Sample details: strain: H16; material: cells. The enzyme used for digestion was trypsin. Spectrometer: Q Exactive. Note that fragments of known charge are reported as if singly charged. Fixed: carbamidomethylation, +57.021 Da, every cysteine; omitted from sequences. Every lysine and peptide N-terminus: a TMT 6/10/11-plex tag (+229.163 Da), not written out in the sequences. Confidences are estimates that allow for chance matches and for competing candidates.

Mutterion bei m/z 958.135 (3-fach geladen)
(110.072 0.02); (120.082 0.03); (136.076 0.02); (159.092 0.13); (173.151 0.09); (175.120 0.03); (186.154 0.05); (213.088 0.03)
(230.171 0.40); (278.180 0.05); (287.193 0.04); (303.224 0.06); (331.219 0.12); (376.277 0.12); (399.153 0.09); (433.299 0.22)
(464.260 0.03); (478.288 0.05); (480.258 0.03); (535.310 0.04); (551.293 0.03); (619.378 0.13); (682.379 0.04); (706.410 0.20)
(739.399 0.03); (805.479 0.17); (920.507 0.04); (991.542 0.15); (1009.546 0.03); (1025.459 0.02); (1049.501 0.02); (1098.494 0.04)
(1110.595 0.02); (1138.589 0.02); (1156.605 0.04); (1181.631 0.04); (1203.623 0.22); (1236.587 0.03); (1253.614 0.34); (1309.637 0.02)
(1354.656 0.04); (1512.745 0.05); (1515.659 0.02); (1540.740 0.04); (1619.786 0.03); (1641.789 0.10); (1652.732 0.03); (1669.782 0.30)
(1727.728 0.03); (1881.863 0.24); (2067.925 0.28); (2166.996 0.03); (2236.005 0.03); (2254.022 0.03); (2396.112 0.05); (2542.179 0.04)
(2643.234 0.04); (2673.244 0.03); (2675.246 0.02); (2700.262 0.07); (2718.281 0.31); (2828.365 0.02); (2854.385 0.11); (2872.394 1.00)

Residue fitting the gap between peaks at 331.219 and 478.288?
Difference 147.069, in line with phenylalanine (F) (residue mass 147.068).

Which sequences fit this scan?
{"TFGFGGGREDTWEPDADVSWGK": "secure, 99%"}

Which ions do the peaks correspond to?
376.277: y1; 433.299: y2; 619.378: y3; 706.410: y4; 805.479: y5; 920.507: y6; 991.542: y7; 1203.623: y9; 1619.786: y12; 2542.179: y21; 331.219: b1; 478.288: b2; 535.310: b3; 682.379: b4; 739.399: b5; 1009.546: b8; 1138.589: b9; 1253.614: b10; 1354.656: b11; 1540.740: b12; 1669.782: b13; 1881.863: b15; 2067.925: b17; 2166.996: b18; 2254.022: b19; 1236.587: b10-17; 1025.459: b17-18^2; 2236.005: b19-18; 303.224: a1; 1110.595: a9; 1512.745: a12; 1641.789: a13; 2872.394: precursor; 213.088: internal-PD; 399.153: internal-PDAD; 120.082: imm. F; 159.092: imm. W; 230.171: intact tag

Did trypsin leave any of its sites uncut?
Missed cleavage count: 1; located after R8.

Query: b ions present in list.
b1, b2, b3, b4, b5, b8, b9, b10, b11, b12, b13, b15, b17, b18 and b19.